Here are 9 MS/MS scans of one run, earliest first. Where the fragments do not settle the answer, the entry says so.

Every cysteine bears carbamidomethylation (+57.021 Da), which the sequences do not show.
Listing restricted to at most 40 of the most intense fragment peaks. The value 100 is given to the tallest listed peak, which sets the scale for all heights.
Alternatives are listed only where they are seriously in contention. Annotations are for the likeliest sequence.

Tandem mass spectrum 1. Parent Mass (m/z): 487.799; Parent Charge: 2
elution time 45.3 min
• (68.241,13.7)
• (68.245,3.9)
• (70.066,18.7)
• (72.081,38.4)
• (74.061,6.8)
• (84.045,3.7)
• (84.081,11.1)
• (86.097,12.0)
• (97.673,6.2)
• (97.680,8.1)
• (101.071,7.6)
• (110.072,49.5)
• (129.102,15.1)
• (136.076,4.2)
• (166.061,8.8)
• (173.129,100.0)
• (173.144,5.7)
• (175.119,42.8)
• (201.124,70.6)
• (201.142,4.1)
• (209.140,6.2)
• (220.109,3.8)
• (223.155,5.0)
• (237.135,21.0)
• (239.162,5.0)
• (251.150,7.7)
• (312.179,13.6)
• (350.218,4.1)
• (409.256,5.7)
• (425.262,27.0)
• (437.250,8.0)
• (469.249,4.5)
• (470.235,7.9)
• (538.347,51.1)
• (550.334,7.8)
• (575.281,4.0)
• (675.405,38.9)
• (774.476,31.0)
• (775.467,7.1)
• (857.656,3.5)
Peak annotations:
72.081: Imm-V
74.061: a1
86.097: Imm-L/I
110.072: Imm-H
173.129: a2
175.119: y1
201.124: b2
209.140: int VH-CO
223.155: int HL-CO
237.135: int VH
251.150: int HL
312.179: y2
350.218: int VHL
409.256: a4
425.262: y3
437.250: b4
538.347: y4
550.334: b5
675.405: y5
774.476: y6
Peptide call: TVVHLLHR [99%]
Backbone bonds with an ion: 6 of 7
Observed mass: 973.583 Da

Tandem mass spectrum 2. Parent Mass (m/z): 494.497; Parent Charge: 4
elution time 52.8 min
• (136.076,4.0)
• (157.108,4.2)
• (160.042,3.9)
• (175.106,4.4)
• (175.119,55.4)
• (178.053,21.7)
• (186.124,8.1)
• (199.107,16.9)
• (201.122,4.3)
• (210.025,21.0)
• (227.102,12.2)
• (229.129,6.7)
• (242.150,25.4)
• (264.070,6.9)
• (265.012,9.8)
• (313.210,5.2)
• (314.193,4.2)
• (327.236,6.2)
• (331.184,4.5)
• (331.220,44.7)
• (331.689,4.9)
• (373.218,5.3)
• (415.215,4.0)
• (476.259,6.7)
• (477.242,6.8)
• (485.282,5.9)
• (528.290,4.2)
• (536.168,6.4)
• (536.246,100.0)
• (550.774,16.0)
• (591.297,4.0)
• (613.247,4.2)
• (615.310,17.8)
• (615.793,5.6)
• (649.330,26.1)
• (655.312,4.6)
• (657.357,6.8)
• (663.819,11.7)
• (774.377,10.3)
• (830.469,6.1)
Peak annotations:
136.076: Imm-Y
157.108: y1-H2O
175.119: y1
199.107: int PE-CO
227.102: int PE
313.210: y2-H2O
314.193: y2-NH3
331.220: y2
536.246: b4
550.774: y9++
649.330: b5
655.312: y11-NH3++
663.819: y11++
Peptide call: RYTDIPETSTDEVHRR [90%]
Backbone bonds with an ion: 5 of 15
Observed mass: 1973.959 Da

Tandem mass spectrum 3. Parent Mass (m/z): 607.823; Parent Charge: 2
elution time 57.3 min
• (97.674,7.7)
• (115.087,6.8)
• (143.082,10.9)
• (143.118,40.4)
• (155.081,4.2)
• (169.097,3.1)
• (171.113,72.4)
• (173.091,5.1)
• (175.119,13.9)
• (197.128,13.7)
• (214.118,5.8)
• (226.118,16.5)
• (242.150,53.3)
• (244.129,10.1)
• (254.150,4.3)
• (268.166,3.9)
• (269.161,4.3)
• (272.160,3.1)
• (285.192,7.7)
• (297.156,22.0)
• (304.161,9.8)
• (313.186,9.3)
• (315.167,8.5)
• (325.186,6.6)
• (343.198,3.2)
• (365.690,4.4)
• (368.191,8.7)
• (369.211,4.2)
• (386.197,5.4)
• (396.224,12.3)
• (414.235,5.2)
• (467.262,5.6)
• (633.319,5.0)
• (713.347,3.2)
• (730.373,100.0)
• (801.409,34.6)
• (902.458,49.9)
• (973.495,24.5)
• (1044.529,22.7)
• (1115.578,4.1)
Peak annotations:
115.087: int AA-CO
143.082: int AA
143.118: a2
155.081: int AT-H2O
169.097: int AP
171.113: b2
173.091: int AT
175.119: y1
214.118: int AAA
226.118: int AAT-H2O
242.150: b3
244.129: int AAT
285.192: a4
304.161: y2
313.186: b4
315.167: int AAAT
365.690: y6++
369.211: int APSL
396.224: b5-H2O
414.235: b5
467.262: b6-H2O
633.319: y5
713.347: y6-NH3
730.373: y6
801.409: y7
902.458: y8
973.495: y9
1044.529: y10
1115.578: y11
Peptide call: VAAATAPSLEER [99%]
Backbone bonds with an ion: 9 of 11
Observed mass: 1213.631 Da

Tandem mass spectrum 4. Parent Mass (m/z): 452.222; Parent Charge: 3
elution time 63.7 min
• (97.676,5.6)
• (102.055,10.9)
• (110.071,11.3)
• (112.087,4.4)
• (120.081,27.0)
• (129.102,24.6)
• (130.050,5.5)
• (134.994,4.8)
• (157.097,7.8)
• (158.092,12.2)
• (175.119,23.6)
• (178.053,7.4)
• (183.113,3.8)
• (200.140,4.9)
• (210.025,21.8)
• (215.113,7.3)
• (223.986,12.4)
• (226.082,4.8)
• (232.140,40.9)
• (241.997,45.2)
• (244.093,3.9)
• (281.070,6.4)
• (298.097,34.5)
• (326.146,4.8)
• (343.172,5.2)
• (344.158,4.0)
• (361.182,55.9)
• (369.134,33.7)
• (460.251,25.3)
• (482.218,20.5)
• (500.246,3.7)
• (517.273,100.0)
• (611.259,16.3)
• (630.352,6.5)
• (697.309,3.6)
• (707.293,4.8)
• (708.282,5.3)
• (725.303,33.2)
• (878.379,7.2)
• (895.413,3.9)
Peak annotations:
102.055: Imm-E
110.071: Imm-H
112.087: Imm-R-NH3
129.102: int GV-CO
157.097: int GV
158.092: y1-NH3
175.119: y1
215.113: y2-NH3
226.082: int EN-H2O
232.140: y2
244.093: int EN
298.097: b2
343.172: y3-H2O
344.158: y3-NH3
361.182: y3
369.134: b3
460.251: y4
482.218: b4
500.246: y5-NH3
517.273: y5
611.259: b5
630.352: y6
697.309: a6
707.293: b6-H2O
708.282: b6-NH3
725.303: b6
878.379: b8-NH3
895.413: b8
Peptide call: CHALENLGVEGR [99%]
Backbone bonds with an ion: 10 of 11
Observed mass: 1353.644 Da

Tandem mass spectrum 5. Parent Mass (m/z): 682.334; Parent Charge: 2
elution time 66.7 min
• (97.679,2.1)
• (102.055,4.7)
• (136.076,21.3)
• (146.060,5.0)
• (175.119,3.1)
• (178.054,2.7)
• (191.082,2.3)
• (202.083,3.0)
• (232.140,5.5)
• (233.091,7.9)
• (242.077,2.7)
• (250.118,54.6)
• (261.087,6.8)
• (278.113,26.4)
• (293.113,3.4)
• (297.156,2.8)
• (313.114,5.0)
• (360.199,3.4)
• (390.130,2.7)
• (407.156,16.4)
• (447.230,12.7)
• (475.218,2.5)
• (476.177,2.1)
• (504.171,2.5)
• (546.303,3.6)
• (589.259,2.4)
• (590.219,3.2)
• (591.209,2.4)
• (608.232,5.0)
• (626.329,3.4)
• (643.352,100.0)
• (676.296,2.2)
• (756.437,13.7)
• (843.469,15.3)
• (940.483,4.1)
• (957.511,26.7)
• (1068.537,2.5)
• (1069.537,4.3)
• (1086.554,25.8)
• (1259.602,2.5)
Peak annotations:
102.055: Imm-E
136.076: Imm-Y
175.119: y1
202.083: int NS
232.140: y2
250.118: a2
261.087: b2-NH3
278.113: b2
293.113: int YE
360.199: y3
390.130: b3-NH3
407.156: b3
447.230: y4
504.171: b4-NH3
546.303: y5
590.219: b5-H2O
591.209: b5-NH3
608.232: b5
626.329: y6-NH3
643.352: y6
756.437: y7
843.469: y8
940.483: y9-NH3
957.511: y9
1068.537: y10-H2O
1069.537: y10-NH3
1086.554: y10
Peptide call: NYENSLPVSQGR [99%]
Backbone bonds with an ion: 10 of 11
Observed mass: 1362.653 Da

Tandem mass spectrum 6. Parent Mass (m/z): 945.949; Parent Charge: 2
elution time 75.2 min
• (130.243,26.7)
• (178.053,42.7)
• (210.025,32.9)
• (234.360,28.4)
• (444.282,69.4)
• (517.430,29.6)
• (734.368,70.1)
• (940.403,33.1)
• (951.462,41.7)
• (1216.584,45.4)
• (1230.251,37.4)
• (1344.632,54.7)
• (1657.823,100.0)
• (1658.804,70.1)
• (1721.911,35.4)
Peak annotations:
951.462: b8
1216.584: y9
1344.632: y10
Peptide call: GMTEKQYLEESEKYR [60%]; none of these [40%]
Observed mass: 1889.883 Da

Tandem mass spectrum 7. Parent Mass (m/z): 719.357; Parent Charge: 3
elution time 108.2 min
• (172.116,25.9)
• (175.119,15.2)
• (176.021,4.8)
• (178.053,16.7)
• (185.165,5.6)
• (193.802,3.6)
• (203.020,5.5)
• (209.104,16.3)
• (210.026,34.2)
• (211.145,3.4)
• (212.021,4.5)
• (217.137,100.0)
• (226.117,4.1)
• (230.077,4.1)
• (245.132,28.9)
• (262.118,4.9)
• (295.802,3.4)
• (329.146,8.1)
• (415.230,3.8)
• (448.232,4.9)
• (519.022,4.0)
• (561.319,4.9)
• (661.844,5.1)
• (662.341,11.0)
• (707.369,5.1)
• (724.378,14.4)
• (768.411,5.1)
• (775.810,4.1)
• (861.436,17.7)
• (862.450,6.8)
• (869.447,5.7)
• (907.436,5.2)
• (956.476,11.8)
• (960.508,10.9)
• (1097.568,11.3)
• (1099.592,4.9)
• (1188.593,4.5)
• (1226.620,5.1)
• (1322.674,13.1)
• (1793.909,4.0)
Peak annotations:
175.119: y1
217.137: a2
226.117: int PQ
230.077: int DN
245.132: b2
262.118: int NF
329.146: int VDN
448.232: y4
561.319: y5
661.844: y11++
724.378: y6
861.436: y7
956.476: y16++
960.508: y8
1097.568: y9
1322.674: y11
Peptide call: MIVDNFNPQHVHYIAAMR [99%]
Backbone bonds with an ion: 9 of 17
Observed mass: 2155.049 Da

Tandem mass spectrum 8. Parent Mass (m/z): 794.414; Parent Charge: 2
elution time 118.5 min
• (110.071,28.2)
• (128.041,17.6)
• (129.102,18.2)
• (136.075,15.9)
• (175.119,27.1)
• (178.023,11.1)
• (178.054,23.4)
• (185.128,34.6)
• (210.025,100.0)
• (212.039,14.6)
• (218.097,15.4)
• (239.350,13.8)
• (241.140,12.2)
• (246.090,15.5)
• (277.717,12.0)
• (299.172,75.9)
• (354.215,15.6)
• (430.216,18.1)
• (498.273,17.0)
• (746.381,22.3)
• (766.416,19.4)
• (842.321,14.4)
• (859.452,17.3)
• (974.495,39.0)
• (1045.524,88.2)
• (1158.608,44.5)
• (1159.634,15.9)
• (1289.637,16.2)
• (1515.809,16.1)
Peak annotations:
175.119: y1
185.128: b2
218.097: int NM-CO
246.090: int NM
299.172: b3
430.216: b4
746.381: y6
859.452: y7
974.495: y8
1045.524: y9
1158.608: y10
1289.637: y11
Peptide call: LANMLADLNVETQR [99%]
Backbone bonds with an ion: 8 of 13
Observed mass: 1586.813 Da

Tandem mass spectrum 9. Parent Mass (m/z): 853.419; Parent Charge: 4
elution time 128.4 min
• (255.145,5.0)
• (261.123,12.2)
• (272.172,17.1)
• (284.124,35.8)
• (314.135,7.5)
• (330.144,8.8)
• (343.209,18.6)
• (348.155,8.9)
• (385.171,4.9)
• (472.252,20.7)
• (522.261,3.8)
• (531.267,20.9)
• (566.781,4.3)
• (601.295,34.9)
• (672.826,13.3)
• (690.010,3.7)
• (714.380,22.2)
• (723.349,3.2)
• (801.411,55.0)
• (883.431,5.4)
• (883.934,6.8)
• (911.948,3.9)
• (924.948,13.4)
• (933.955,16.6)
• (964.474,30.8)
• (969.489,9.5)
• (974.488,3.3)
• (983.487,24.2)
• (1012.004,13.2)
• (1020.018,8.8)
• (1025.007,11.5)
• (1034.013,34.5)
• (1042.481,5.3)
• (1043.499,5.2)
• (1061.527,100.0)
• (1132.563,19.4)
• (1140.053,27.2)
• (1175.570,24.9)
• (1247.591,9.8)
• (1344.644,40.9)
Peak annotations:
255.145: y2-NH3
261.123: int PY
272.172: y2
284.124: int PDA
314.135: int TPD
330.144: int PYS-H2O
343.209: y3
348.155: int PYS
385.171: int TPDA
472.252: y4
522.261: y9-H2O++
531.267: y9++
566.781: y10++
601.295: y5
672.826: y12++
714.380: y6
723.349: y13++
801.411: y7
883.431: b15++
883.934: b15++ isotope
924.948: b16-H2O++
933.955: b16++
964.474: y8
974.488: b17-H2O++
983.487: b17++
1025.007: b18-H2O++
1034.013: b18++
1042.481: b9
1061.527: y9
1132.563: y10
1140.053: b20++
1175.570: b21++
1247.591: y11
1344.644: y12
Peptide call: LGVDDRQEEYRGLSFTVTPDAPYSLEEAPR [99%]
Backbone bonds with an ion: 15 of 29
Observed mass: 3409.647 Da

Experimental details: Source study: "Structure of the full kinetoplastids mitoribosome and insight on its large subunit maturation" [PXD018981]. Organisms in this study: Leishmania tarentolae and Trypanosoma cruzi cruzi. The sample was digested using trypsin. MS2 spectra: HCD, acquired on Q Exactive.